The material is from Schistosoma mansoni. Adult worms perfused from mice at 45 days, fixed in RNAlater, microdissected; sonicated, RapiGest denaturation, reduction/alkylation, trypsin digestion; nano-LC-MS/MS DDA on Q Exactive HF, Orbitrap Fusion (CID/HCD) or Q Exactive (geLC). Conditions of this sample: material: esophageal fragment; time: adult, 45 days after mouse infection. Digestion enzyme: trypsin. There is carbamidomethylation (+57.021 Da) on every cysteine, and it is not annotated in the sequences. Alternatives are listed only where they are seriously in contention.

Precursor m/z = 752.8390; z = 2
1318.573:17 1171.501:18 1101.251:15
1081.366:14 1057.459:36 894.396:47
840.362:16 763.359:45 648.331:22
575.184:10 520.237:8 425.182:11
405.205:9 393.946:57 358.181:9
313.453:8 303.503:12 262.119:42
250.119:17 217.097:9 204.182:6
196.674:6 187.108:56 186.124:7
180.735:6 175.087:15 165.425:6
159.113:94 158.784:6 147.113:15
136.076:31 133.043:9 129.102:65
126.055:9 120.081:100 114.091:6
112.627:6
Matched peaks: 120.081 immonium F, 129.102 y1-H2O, 136.076 immonium Y, 147.113 y1, 159.113 a2, 186.124 y2-H2O, 187.108 b2, 262.119 int FN, 405.205 y4, 425.182 int FNY, 520.237 y5, 648.331 y6, 763.359 y7, 894.396 y8, 1057.459 y9, 1171.501 y10, 1318.573 y11
Match: SVFNYMDKDNSGK (prob. 0.99)
Modifications: none | Elemental formula: C64H97N17O23S | Theoretical neutral mass: 1503.6664 Da | Explained intensity: 72% | Bonds covered: 9 of 12 | Neutral mass: 1503.663 Da